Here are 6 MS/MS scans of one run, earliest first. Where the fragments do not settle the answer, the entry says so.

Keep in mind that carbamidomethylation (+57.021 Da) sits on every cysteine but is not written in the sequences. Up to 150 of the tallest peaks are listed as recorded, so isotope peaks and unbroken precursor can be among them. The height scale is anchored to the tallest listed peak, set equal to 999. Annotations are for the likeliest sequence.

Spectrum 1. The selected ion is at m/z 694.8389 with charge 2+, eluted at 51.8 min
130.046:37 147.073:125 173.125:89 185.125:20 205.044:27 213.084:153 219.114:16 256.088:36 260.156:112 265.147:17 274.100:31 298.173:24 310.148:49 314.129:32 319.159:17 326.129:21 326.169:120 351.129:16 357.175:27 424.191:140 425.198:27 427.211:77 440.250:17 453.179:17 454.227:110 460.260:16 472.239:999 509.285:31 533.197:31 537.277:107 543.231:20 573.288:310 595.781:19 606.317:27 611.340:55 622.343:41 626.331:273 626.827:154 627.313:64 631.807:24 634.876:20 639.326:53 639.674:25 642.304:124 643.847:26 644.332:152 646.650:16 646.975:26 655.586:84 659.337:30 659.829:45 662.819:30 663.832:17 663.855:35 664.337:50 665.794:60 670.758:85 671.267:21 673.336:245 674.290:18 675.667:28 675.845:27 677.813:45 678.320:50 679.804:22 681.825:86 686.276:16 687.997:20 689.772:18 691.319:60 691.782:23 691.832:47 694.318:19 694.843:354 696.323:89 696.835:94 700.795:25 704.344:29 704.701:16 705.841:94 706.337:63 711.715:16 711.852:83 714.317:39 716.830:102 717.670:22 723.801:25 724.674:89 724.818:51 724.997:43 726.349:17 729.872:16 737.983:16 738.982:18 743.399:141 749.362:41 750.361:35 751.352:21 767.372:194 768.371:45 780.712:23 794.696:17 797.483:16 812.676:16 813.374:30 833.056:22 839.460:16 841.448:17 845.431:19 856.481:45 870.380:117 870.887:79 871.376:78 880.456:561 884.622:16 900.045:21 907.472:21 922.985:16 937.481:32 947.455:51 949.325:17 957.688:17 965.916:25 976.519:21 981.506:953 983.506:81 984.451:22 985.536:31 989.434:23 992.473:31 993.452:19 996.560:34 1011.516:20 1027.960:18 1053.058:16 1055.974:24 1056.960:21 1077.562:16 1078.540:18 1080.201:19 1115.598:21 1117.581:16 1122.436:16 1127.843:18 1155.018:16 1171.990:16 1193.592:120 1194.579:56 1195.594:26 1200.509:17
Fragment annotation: no assignments
Shortlist: no confident match

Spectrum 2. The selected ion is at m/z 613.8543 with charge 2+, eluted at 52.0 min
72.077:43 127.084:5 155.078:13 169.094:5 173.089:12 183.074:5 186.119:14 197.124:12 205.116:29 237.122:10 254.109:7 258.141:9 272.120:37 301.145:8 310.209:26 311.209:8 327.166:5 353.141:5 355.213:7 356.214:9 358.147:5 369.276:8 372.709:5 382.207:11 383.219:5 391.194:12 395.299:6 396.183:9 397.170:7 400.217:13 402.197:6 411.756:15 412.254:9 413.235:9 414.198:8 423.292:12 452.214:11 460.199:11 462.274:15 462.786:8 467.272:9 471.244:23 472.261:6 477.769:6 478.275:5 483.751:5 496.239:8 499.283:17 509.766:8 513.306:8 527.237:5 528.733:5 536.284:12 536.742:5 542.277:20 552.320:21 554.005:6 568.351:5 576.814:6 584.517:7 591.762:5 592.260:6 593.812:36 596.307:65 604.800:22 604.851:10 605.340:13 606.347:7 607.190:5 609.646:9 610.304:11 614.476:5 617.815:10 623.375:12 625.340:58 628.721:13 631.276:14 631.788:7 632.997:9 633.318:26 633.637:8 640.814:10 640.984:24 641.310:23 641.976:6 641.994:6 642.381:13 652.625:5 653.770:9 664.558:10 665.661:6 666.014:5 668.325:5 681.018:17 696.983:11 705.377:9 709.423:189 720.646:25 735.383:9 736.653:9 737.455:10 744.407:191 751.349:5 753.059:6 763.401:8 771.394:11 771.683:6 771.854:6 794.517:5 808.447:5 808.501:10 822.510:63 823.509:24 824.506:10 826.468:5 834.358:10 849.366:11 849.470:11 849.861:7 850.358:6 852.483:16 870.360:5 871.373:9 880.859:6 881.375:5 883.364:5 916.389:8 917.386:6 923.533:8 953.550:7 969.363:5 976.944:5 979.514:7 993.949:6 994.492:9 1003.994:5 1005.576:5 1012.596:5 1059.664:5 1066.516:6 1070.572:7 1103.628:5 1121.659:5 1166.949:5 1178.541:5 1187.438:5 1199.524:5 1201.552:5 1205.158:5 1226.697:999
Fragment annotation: {"205.116": "y2", "1012.596": "y10", "272.120": "b3", "400.217": "b4", "709.423": "b7", "355.213": "b7++", "822.510": "b8", "411.756": "b8++", "1121.659": "b11", "258.141": "y3-H2O", "254.109": "b3-H2O", "382.207": "b4-H2O", "467.272": "b9-H2O++", "1005.576": "b10-NH3", "1103.628": "b11-H2O", "552.320": "b11-H2O++", "604.851": "p-H2O++", "605.340": "p-NH3++", "1226.697": "p", "412.254": "b8++ isotope", "823.509": "b8 isotope", "824.506": "b8 2nd isotope"}
Shortlist:
  VDGKPVLIEAVS | 0.65
  another sequence or form | 0.35

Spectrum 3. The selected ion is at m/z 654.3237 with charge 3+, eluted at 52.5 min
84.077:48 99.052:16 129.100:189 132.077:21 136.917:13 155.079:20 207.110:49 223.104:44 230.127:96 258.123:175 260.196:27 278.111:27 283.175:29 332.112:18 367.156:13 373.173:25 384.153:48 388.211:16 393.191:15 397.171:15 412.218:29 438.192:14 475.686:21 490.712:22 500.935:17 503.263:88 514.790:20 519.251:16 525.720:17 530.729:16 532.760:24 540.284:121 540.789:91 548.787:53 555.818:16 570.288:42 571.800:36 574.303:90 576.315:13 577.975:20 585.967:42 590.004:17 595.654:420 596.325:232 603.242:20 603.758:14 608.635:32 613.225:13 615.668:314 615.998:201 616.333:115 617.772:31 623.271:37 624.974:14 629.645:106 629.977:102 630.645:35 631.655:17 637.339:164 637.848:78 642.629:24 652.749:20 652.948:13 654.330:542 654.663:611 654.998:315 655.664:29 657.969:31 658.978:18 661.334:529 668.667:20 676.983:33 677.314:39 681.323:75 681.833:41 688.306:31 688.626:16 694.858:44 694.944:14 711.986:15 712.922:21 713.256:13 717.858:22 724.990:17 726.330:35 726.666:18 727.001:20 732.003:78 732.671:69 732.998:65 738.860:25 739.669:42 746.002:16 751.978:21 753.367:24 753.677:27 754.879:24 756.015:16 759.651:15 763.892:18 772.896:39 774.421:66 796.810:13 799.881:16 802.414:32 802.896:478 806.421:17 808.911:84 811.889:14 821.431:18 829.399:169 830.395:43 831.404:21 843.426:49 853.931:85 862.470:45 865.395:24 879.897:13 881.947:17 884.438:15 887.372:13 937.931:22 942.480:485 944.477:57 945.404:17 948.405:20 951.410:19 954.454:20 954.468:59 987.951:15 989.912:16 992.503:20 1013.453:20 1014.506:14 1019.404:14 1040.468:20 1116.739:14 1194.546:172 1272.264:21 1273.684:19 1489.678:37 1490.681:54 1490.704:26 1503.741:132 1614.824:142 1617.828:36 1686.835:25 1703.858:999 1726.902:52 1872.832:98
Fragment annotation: {"260.196": "y2", "862.470": "y7", "1273.684": "y11", "637.339": "y11++", "694.858": "y12++", "802.896": "y14++", "1703.858": "y15", "630.645": "y16+++", "258.123": "b2", "688.306": "b6", "1686.835": "y15-NH3", "843.426": "y15-H2O++", "230.127": "a2", "654.330": "p+++", "283.175": "int(PGK)", "332.112": "int(SED)", "412.218": "int(PGKE)", "654.663": "p+++ isotope", "654.998": "p+++ 2nd isotope"}
Shortlist:
  AWVSEDPGKEPDYQVIK | 0.40
  another sequence or form | 0.60

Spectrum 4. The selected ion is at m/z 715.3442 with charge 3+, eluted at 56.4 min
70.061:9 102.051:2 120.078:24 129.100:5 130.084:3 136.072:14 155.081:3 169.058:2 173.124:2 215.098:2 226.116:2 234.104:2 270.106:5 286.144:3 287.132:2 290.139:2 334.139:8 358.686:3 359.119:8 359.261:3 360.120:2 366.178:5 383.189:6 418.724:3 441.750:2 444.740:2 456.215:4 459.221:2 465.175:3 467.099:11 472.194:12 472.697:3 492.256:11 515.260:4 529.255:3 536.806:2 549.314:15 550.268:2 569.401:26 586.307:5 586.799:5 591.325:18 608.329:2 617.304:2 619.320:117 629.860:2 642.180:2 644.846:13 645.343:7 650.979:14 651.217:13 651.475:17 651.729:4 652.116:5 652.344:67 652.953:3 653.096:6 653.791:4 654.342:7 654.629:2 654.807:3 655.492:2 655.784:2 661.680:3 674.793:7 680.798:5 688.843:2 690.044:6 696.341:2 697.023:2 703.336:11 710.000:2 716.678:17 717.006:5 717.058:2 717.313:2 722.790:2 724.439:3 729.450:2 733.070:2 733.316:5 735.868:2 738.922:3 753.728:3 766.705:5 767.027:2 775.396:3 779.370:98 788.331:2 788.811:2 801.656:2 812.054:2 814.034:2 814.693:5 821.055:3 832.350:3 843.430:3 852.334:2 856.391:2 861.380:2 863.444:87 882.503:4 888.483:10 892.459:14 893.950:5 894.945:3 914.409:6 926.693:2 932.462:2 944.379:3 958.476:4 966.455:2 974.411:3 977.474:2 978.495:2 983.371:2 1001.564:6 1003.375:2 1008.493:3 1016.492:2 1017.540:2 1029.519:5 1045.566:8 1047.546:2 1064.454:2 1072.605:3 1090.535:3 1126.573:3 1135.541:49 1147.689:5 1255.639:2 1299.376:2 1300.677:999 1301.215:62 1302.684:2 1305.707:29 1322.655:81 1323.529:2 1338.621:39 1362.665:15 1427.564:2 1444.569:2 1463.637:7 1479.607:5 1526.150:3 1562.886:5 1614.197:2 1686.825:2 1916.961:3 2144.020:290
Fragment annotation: {"359.261": "y3", "569.401": "y5", "735.868": "y13++", "843.430": "y15++", "893.950": "y16++", "958.476": "y17++", "832.350": "b8", "983.371": "b9", "130.084": "y1-NH3", "882.503": "y8-NH3", "441.750": "y8-NH3++", "1045.566": "y9-NH3", "2144.020": "p"}
Shortlist:
  MPETQSGTEVYNTDPLIVK with a sodium ion in place of a proton (+21.982 Da); the site is not settled | 0.40
  another sequence or form | 0.60

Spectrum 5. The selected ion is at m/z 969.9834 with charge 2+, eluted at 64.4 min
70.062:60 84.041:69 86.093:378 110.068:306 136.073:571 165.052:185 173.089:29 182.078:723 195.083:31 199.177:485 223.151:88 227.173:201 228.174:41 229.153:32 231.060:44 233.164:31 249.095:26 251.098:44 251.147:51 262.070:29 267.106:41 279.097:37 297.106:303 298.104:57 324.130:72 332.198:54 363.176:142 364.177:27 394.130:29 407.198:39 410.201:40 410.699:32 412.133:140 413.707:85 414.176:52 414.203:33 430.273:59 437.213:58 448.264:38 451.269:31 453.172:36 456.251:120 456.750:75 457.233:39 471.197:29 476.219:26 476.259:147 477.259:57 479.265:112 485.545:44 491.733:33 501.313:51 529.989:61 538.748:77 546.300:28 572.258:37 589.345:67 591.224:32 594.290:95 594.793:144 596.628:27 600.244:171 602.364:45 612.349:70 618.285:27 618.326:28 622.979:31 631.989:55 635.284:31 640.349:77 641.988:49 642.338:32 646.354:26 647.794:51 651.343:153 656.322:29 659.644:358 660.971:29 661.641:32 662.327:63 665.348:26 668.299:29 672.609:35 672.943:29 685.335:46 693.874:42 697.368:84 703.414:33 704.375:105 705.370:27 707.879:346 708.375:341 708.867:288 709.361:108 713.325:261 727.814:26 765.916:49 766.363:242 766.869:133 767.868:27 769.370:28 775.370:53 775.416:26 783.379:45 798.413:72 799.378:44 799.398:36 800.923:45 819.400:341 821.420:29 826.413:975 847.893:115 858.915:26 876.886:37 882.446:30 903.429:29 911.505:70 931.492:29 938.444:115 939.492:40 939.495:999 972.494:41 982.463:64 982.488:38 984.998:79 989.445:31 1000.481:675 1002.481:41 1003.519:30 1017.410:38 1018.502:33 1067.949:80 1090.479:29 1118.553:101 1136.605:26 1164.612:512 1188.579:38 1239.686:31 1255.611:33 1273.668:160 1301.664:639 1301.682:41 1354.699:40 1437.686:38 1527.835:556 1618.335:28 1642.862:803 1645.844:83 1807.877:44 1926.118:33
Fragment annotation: {"182.078": "y1", "297.106": "y2", "412.133": "y3", "775.370": "y6", "903.429": "y7", "1000.481": "y8", "783.379": "y13++", "227.173": "b2", "640.349": "b5", "697.368": "b6", "826.413": "b7", "939.492": "b8", "1164.612": "b10", "1301.664": "b11", "651.343": "b11++", "707.879": "b12++", "1527.835": "b13", "1642.862": "b14", "279.097": "y2-H2O", "394.130": "y3-H2O", "982.463": "y8-H2O", "491.733": "y8-H2O++", "847.893": "y14-H2O++", "1807.877": "y15-H2O", "642.338": "b11-H2O++", "199.177": "a2", "612.349": "a5", "798.413": "a7", "911.505": "a8", "1136.605": "a10", "1273.668": "a11", "231.060": "int(DD)", "324.130": "int(EHG)", "363.176": "int(PQH)", "414.176": "int(FEH)", "437.213": "int(HGEI)", "453.172": "int(EHGE)", "457.233": "int(IIDD)", "471.197": "int(FEHG)", "479.265": "int(HIID)", "589.345": "int(PQHII)", "704.375": "int(PQHIID)", "136.073": "imm. Y", "228.174": "b2 isotope", "364.177": "int(PQH) isotope", "708.375": "b12++ isotope"}
Shortlist:
  LLFEHGEIPQHIIDDY | 0.99
Modified residues: none
Chemical formula: C90H131N21O27
Error: -0.0 ppm
Share of listed intensity explained: 54%
Cleavages seen: 13 of 15
Taxon: Cuniculiplasma divulgatum

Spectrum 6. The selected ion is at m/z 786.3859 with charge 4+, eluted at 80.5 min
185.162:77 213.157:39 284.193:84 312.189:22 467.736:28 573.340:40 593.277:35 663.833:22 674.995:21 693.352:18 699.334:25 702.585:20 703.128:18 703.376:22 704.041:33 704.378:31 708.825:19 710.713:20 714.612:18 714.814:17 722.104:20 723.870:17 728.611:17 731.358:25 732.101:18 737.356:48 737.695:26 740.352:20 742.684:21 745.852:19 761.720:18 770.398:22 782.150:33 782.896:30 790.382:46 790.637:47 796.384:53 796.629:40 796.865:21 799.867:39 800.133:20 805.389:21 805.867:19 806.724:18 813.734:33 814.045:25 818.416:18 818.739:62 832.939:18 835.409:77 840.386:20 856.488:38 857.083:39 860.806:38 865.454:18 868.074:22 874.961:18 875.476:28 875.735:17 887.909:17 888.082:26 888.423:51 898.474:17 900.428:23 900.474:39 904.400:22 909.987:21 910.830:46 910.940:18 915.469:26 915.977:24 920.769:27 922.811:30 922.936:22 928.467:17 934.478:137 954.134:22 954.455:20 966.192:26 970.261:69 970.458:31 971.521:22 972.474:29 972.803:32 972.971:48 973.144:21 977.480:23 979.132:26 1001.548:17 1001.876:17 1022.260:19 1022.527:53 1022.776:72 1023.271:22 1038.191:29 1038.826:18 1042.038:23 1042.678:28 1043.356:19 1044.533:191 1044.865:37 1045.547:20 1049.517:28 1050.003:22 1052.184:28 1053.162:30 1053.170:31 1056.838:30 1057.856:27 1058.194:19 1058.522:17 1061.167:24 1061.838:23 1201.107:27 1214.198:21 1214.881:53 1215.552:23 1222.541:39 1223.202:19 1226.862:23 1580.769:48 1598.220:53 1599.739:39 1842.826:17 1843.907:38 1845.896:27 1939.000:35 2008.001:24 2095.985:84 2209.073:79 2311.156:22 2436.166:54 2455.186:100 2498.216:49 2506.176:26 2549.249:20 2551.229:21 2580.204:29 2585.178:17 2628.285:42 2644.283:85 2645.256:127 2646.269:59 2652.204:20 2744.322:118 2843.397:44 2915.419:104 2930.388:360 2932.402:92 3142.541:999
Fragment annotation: no assignments
Shortlist: no reliable match

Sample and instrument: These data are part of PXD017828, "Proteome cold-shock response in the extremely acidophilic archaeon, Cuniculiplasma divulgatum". organism=Cuniculiplasma divulgatum. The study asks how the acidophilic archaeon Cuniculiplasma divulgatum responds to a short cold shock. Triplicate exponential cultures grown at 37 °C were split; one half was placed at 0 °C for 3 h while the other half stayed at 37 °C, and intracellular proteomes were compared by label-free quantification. Proteins were subjected to digestion with trypsin.